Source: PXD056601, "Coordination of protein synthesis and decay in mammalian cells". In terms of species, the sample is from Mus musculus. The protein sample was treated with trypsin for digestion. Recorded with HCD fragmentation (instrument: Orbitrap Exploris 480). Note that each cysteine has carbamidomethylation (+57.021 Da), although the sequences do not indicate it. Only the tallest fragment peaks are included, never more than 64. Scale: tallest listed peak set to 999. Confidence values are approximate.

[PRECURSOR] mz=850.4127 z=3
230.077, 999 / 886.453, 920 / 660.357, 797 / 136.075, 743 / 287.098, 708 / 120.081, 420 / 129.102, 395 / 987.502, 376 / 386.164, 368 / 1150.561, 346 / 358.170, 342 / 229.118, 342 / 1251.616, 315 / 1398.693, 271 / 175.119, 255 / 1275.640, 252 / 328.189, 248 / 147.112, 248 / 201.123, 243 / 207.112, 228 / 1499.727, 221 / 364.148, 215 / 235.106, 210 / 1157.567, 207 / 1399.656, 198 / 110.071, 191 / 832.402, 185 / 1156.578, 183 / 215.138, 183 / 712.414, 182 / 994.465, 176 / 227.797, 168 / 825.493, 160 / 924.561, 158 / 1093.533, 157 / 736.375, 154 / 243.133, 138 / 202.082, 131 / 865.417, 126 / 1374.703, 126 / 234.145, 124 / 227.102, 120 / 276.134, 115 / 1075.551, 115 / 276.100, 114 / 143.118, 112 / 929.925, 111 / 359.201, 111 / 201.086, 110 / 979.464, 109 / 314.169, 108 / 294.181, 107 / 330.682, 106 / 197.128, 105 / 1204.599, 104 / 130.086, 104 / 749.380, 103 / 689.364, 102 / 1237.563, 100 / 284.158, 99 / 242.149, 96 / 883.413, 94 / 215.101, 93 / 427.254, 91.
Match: NDGVIYSTSLTFTYTPEPGPRPH
ID confidence: 0.90
Modifications: none; Chemical formula: C115H169N29O37; Calculated mass: 2548.2234 Da; Precursor error: -2.8 ppm; Matched intensity: 51%; Cleavages seen: 9 of 22; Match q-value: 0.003; From protein: Recombining binding protein suppressor of hairless (Rbpj, P31266); Precursor neutral mass: 2548.216 Da; Termini: one end was not made by the enzyme; Order not shown by the fragments: N1-D2, I5-L10, T11-F12, P16-E17, P18-H23
Peak labels:
  660.357 y6
  330.682 y6 2+
  886.453 y8
  987.502 y9
  1150.561 y10
  1251.616 y11
  1499.727 y13
  230.077 b2
  287.098 b3
  386.164 b4
  202.082 a2
  358.170 a4
  197.128 internal LT-H2O
  201.123 internal SL
  215.138 internal LT
  227.102 internal PE
  110.071 Imm-H
  120.081 Imm-F
  136.075 Imm-Y